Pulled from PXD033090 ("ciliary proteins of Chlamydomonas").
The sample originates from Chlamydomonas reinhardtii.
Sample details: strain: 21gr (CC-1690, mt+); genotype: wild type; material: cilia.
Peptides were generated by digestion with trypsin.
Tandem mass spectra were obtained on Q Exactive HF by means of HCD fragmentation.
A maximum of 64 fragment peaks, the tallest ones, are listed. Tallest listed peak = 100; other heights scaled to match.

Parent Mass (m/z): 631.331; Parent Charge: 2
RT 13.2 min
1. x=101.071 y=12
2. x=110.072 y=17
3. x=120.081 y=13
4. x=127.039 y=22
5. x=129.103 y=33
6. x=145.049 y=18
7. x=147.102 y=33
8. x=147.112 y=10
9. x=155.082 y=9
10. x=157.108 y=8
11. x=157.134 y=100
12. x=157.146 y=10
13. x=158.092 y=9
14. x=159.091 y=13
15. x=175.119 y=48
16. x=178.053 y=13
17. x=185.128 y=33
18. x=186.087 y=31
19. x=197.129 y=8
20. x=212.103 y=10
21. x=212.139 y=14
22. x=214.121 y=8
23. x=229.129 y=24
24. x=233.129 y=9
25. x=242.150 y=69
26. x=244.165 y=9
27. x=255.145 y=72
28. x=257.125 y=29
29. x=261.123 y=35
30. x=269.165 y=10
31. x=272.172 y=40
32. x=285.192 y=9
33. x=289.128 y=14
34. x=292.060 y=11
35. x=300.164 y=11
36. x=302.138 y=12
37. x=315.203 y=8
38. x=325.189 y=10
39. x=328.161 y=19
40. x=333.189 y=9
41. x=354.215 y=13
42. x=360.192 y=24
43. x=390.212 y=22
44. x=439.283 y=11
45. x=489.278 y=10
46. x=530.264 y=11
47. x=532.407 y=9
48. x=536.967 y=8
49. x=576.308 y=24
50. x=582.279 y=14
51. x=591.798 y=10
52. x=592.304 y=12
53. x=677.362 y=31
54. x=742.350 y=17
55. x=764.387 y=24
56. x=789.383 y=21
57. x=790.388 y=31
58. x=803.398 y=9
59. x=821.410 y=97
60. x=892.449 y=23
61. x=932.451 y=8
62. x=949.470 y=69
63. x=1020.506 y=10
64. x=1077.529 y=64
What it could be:
1. AIGAGAGSTSVGASR, probability 99%
Modifications: none
Chemical formula: C50H88N18O20
Calculated mass: 1260.6422 Da
Explained intensity: 51%
Bonds covered: 12 of 14
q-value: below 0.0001
Neutral mass: 1260.647 Da
Peak annotations: 157.13 [a2], 821.41 [y9], 242.15 [b3], 949.47 [y11], 1077.53 [y13], 175.12 [y1], 185.13 [b2], 677.36 [y7], 186.09 [internal GAG], 257.13 [internal GAGA], 576.31 [y6], 764.39 [y8], 892.45 [y10], 390.21 [y4], 530.26 [y13-H2O 2+], 489.28 [y5], 1020.51 [y12], 158.09 [y1-NH3], 333.19 [y3], 803.40 [y9-H2O], 932.45 [y11-NH3], 157.11 [y1-H2O]